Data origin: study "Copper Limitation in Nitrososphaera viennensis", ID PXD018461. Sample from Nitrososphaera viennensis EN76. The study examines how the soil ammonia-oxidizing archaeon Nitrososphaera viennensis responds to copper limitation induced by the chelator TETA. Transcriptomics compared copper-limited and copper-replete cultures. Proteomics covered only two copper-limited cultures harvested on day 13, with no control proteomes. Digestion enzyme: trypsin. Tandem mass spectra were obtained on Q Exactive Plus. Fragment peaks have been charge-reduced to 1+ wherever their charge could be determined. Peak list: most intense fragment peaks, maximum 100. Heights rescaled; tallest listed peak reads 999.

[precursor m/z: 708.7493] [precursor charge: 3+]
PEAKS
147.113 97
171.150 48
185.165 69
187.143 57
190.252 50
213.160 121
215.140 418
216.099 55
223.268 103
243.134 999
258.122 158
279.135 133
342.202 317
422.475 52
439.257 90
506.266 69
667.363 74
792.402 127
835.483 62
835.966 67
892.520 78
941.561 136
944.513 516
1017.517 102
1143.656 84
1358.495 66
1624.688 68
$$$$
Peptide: IEVLVADKLAKPIIDDIMK
P(correct): 90%
Alternatives: none
Precursor error: -0.7 ppm | Cleavages seen: 7 of 18 | Organism: Nitrososphaera viennensis | Precursor neutral mass: 2123.226 Da | Residues the ladder does not order: I1-E2, V5-L9, A10-K11, P12-D15, D16-M18
Fragment annotation: y1 at 147.113 | int VL-CO at 185.165 | int VL at 213.160 | a2 at 215.140 | b2 at 243.134 | b3 at 342.202 | int PIID at 439.257 | y4 at 506.266 | int PIIDDI at 667.363 | y15++ at 835.483 | y17++ at 941.561 | y8 at 944.513 | y10 at 1143.656